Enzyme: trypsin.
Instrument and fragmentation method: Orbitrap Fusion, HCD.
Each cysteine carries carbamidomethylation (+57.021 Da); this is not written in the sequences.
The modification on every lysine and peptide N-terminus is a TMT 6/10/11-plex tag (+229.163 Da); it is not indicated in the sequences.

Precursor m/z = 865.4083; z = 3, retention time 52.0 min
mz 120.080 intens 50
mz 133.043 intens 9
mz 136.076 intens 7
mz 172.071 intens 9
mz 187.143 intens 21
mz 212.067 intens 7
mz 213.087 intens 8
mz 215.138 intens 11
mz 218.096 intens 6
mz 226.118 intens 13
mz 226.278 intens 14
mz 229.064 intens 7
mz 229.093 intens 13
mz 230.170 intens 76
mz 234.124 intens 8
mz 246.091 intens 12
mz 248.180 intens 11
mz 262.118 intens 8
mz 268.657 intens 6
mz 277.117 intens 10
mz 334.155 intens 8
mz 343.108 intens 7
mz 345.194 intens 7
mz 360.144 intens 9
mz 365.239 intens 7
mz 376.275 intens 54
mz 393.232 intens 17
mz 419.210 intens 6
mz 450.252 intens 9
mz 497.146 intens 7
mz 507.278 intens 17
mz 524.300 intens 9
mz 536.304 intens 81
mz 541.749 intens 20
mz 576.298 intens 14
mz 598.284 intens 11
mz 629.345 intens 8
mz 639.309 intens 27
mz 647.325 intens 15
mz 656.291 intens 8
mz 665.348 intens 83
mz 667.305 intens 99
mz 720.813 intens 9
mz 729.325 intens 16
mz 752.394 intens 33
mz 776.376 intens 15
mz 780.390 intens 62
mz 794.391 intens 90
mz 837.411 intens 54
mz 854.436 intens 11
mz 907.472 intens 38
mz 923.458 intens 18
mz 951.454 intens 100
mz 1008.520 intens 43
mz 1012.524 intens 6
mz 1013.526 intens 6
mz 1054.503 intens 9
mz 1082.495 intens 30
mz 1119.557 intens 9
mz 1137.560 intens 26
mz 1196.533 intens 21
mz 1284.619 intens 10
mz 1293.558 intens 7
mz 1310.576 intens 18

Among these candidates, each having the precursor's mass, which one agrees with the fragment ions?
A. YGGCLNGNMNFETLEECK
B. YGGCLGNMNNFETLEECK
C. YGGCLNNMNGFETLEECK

Candidate B.

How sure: 0.99
Labelled peaks:
b7	951.45
b4	667.31
y4	794.39
y3	665.35
y2	536.30
tag ion	230.17
b5	780.39
y1	376.28
b6	837.41
immonium F	120.08
y6	1008.52
y5	907.47
a5	752.39
b8	1082.50
a4	639.31
y7	1137.56
int(TL-CO)	187.14
b9	1196.53
a7	923.46
b10	1310.58
b3	507.28
b1	393.23
y4-H2O	776.38
int(NN)	229.09
int(NM)	246.09
int(TL)	215.14
y8	1284.62
int(FE)	277.12
a8	1054.50
y7-H2O	1119.56
b2	450.25
immonium C(cam)	133.04
int(GN)	172.07
int(NF-CO)	234.12
int(NF)	262.12
b10-NH3	1293.56
immonium Y	136.08
a1	365.24
int(NM-CO)	218.10
y2++	268.66